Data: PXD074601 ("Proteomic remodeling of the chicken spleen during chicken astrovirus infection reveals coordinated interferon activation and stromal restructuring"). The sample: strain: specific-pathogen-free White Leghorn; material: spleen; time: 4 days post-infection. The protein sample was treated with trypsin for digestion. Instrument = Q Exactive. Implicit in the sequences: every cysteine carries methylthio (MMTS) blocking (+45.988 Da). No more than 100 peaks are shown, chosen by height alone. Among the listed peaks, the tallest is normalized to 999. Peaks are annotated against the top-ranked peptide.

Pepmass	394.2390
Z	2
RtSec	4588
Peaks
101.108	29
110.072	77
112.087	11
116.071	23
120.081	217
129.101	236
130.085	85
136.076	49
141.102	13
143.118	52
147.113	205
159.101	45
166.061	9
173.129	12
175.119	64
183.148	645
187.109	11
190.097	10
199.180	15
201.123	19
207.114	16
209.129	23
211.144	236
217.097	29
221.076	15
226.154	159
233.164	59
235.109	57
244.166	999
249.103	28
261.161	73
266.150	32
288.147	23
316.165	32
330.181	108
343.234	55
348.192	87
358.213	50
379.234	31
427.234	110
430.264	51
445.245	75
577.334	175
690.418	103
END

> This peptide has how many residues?
Length: 7 residues.

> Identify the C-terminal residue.
Residue: lysine (K).

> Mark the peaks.
147.113 (y1); 244.166 (y2); 343.234 (y3); 430.264 (y4); 577.334 (y5); 690.418 (y6); 211.144 (b2); 358.213 (b3); 445.245 (b4); 129.101 (y1-H2O); 130.085 (y1-NH3); 226.154 (y2-H2O); 427.234 (b4-H2O); 183.148 (a2); 187.109 (int SV); 207.114 (int FS-CO); 217.097 (int FS-H2O); 233.164 (int LF-CO); 235.109 (int FS); 261.161 (int LF); 330.181 (int LFS-H2O); 348.192 (int LFS); 101.108 (imm K); 120.081 (imm F)

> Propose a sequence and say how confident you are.
PLFSVPK
Match probability: 0.99

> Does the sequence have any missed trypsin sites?
No missed sites.

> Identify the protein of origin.
Catechol-O-methyltransferase domain containing 1 (COMTD1, A0A8V0ZMG3), residues 89 to 95.

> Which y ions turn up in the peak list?
y1, y2, y3, y4, y5 and y6.

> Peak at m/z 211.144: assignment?
The signal at m/z 211.144 corresponds to b2, namely the first 2 residues (PL), charge 1+.